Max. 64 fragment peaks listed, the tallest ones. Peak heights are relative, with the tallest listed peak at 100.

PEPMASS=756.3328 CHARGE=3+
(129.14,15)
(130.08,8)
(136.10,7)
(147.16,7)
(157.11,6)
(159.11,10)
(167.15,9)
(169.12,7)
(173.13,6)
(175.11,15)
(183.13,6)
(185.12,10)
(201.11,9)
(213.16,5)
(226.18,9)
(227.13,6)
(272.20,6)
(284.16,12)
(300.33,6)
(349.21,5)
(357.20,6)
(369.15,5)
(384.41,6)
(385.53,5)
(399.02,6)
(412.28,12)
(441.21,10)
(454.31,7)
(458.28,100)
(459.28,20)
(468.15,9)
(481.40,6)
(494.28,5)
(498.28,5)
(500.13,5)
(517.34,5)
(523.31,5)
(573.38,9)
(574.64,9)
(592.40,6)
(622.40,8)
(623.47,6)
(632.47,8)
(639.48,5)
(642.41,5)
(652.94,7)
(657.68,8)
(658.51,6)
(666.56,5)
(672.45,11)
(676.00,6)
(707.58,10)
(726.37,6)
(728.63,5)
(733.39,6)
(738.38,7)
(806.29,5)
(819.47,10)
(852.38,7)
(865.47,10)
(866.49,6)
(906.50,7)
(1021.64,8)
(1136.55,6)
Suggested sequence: KPSVPDTAS[+79.9663]PADDSFVDPGER, fairly high, 85%; alternatively KPSVPDT[+79.9663]ASPADDSFVDPGER, very low, 10%
The site of the modification is ambiguous.
Mods: phosphorylation on S9 | Elemental formula: C93H144N25O39P | Precursor error: -1.1 ppm | Explained intensity: 46% | Species: Mus musculus | Precursor neutral mass: 2265.977 Da | Order not fixed by the main ion series: K1-P2, S3-V4, P5-S9, P10-A11, P18-E20
Ion assignments under the best match: y1 = 175.11; b2 = 226.18; b4 = 412.28; y4-NH3 = 441.21; y4 = 458.28; y4 13C = 459.28; a5 = 481.40; b11-H3PO4^2+ = 517.34; y5 = 573.38; b12-H3PO4^2+ = 574.64; b13-H3PO4^2+ = 632.47; y12^2+ = 652.94; y6 = 672.45; b14-H3PO4^2+ = 676.00; y7 = 819.47; b9-H3PO4 = 865.47; b9-H3PO4 13C = 866.49; y8 = 906.50; y10 = 1136.55

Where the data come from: The sample is from Mus musculus. Data acquired on Orbitrap Fusion Lumos. Fragments were measured at unit resolution, so match them within 0.5 m/z.